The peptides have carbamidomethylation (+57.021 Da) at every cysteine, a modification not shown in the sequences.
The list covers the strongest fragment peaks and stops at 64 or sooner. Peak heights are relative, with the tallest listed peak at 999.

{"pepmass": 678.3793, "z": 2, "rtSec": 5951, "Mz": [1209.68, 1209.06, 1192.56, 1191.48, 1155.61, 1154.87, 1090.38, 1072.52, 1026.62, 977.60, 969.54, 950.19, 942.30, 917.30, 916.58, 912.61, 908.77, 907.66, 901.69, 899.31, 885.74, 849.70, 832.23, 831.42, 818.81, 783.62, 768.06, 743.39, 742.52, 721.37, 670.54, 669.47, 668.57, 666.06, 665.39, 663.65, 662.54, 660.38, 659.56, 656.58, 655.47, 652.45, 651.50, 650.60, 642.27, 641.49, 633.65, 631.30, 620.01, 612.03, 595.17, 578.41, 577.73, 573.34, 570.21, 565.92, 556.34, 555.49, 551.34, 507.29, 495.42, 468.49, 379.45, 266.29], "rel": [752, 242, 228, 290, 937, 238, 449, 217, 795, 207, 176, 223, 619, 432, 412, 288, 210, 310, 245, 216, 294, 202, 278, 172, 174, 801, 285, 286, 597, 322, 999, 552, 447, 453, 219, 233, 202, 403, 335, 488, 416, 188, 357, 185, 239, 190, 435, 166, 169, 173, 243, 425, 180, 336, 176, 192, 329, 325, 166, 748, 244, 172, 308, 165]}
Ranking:
1. SIENEIYQILK(+6.02), 0.99
Modifications: a heavy SILAC label on K11
Formula: C55[13C]6H100N14O20
Mass error: +0.1 ppm
Share of listed intensity explained: 34%
Bonds covered: 8 of 10
Observed mass: 1354.744 Da
Order taken from the database: S1-I2, L10-K11
Peak identities: 266.29 (y(2)), 379.45 (y(3)), 507.29 (y(4)), 573.34 (b(5)), 578.41 (y(9)^2), 669.47 (p-H2O^2), 670.54 (y(5)), 783.62 (y(6)), 831.42 (b(7)-H2O), 912.61 (y(7)), 977.60 (b(8)), 1026.62 (y(8)), 1072.52 (b(9)-H2O), 1090.38 (b(9)), 1155.61 (y(9))

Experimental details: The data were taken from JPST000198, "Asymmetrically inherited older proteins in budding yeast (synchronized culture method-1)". Source species: Saccharomyces cerevisiae. Experimental condition: material: mother cells; treatment: alpha-factor synchronization; time: one cell cycle after G1 release; fraction: fraction 4. Digestion: trypsin. Source instrument: LTQ Orbitrap. Fragments were measured at unit resolution, so match them within 0.5 m/z.